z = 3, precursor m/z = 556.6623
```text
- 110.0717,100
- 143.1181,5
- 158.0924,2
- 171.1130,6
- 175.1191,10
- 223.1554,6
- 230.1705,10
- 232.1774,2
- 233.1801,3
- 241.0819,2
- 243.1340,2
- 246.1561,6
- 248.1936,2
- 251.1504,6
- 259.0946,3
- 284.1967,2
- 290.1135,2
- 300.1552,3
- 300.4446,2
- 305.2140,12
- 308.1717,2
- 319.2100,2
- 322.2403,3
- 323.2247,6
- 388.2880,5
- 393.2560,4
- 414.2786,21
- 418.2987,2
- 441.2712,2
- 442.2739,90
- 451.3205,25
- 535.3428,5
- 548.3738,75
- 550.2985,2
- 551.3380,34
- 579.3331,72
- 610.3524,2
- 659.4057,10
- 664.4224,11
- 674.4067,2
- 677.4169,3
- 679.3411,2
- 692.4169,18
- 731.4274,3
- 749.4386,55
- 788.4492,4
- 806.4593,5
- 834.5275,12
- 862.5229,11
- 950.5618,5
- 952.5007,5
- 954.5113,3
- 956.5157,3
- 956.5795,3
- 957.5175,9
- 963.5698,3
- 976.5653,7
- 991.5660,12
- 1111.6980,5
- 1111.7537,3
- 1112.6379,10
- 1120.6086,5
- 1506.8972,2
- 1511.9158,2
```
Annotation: [(110.0717, "imm H"), (442.2739, "b1"), (548.3738, "y2"), (579.3331, "b2"), (749.4386, "b4"), (551.3380, "a2"), (451.3205, "y1"), (414.2786, "a1"), (692.4169, "b3"), (991.5660, "b6"), (305.2140, "tag ion"), (834.5275, "a5"), (862.5229, "b5"), (664.4224, "a3"), (659.4057, "y3-H2O"), (976.5653, "y6"), (251.1504, "int(HL)"), (171.1130, "int(LG)"), (223.1554, "int(HL-CO)"), (806.4593, "y4"), (143.1181, "int(LG-CO)"), (1120.6086, "b7"), (788.4492, "y4-H2O"), (677.4169, "y3"), (259.0946, "int(EE)"), (731.4274, "b4-H2O"), (963.5698, "a6"), (300.1552, "int(GLE)"), (284.1967, "int(LGL)"), (674.4067, "b3-H2O"), (308.1717, "int(HLG)"), (243.1340, "int(LE)"), (241.0819, "int(EE-H2O)")]
First choice: (tmtpro)-HHLGLEEPK(tmtpro) [99%]
Monoisotopic mass: 1666.9652 Da
Precursor error: -0.1 ppm
Matched intensity: 83%
Backbone bonds with an ion: 8 of 8
Protein match: Insulin-like growth factor-binding protein 2 (IGFBP2, P18065)
Protein positions: 208-216

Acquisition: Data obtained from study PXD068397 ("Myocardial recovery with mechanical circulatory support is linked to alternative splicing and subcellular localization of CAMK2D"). The sample was obtained from Homo sapiens. Cleaved with trypsin. What were the spectra measured on? Q Exactive HF-X. Fragment m/z values are singly charged equivalents where a charge could be assigned, and as recorded otherwise.